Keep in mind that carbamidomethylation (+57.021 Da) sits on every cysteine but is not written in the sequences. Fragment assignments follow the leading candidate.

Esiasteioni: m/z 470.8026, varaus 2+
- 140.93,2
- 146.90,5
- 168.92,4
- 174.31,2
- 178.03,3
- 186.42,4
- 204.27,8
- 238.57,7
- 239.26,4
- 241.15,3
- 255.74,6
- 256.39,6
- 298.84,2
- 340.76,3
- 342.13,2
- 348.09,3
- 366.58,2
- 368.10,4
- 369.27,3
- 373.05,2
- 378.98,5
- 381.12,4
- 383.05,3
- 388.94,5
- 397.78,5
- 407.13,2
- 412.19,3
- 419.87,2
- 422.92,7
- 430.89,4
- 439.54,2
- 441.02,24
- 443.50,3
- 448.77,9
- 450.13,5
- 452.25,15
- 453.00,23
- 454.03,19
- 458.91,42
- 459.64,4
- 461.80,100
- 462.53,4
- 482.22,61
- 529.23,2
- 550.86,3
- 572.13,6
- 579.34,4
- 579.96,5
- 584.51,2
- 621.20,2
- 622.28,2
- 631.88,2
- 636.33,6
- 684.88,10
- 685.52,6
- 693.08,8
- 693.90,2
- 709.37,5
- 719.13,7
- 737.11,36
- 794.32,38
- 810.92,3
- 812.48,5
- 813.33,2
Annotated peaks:
461.80 → precursor-H2O++
482.22 → b4
458.91 → y5
794.32 → b8
737.11 → b7
441.02 → y5-H2O
204.27 → y2
636.33 → b6
572.13 → y6
146.90 → y1
579.34 → b5
Likeliest peptide: VRLLPGTGK
Estimated confidence: firm, 99%
Close rivals: n/a
Modified residues: none | Chemical formula: C42H77N13O11 | Monoisotopic mass: 939.5866 Da | Cleavages seen: 6 of 8 | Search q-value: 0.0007 | Taxon: Trichococcus patagoniensis | Order taken from the database: V1-L3

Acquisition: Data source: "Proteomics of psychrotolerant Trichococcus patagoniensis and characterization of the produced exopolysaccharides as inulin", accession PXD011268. The sample was prepared from Trichococcus patagoniensis. The sample: strain: DSM 18806T; material: cells; treatment: growth at 0 °C; extract: French press lysate, in-gel tryptic digest; fraction: gel slice d. For digestion, trypsin was used. Precursors were fragmented using CID; instrument: LTQ Orbitrap. The fragment scans are low resolution (about ±0.5 m/z).